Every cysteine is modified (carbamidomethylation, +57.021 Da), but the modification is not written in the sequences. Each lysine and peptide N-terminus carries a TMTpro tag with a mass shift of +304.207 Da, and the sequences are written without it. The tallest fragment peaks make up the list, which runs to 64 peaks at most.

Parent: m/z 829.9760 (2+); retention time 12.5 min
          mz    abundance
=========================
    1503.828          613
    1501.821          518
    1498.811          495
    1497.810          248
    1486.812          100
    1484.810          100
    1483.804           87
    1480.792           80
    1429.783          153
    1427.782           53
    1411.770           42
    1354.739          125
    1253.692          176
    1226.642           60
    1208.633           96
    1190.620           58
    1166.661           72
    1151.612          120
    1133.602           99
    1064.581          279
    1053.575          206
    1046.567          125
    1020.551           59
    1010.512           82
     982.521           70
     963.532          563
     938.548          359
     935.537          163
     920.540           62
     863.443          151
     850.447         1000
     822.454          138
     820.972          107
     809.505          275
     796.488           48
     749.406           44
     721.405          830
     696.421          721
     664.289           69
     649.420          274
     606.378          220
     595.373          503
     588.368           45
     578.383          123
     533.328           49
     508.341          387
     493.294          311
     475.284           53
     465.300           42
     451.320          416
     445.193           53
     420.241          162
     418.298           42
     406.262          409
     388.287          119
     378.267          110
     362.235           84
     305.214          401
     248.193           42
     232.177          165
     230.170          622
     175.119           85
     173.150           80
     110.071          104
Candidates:
1. TSLDEITSGK (prob. 0.99)
Molecular formula: C59[13C]14H125N13[15N]4O25
Calculated monoisotopic mass: 1657.9384 Da
Bonds covered: 9 of 9
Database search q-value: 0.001
Protein: Centrosomal protein of 55 kDa (Cep55, Q8BT07)
Location: 39-48
Assignments: [(451.320, "y1"), (508.341, "y2"), (595.373, "y3"), (696.421, "y4"), (809.505, "y5"), (938.548, "y6"), (1053.575, "y7"), (1166.661, "y8"), (1253.692, "y9"), (406.262, "b1"), (493.294, "b2"), (606.378, "b3"), (721.405, "b4"), (850.447, "b5"), (963.532, "b6"), (1064.581, "b7"), (1151.612, "b8"), (1208.633, "b9"), (920.540, "y6-H2O"), (475.284, "b2-H2O"), (588.368, "b3-H2O"), (1046.567, "b7-H2O"), (1133.602, "b8-H2O"), (1190.620, "b9-H2O"), (378.267, "a1"), (465.300, "a2"), (578.383, "a3"), (822.454, "a5"), (935.537, "a6"), (820.972, "p-H2O(2+)"), (445.193, "internal SLDE"), (305.214, "cleaved tag")]

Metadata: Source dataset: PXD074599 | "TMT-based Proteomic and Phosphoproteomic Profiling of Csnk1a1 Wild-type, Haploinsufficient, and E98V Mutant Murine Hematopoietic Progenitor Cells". This one is from Mus musculus. The study profiles the proteome and phosphoproteome of murine hematopoietic progenitor cells carrying different Csnk1a1 genotypes: wild type, heterozygous floxed, Cre-excised haploinsufficient (modelling del(5q) MDS) and the E98V point mutant. All genotypes were multiplexed with TMTpro 16-plex labelling, and the pooled peptides were high-pH fractionated, with phosphopeptides enriched for the phosphoproteome. SDS lysis, PAC/SP3 Lys-C/trypsin digestion, TMTpro 16-plex labelling and pooling, Ti-IMAC phosphoenrichment, high-pH fractionation (46 proteome or 12 phospho fractions), Evosep One 60 SPD, Orbitrap Exploris 480 positive Top10 DDA with HCD. Peptides were produced with trypsin as the protease. Mass spectrometer Orbitrap Exploris 480, fragmentation HCD.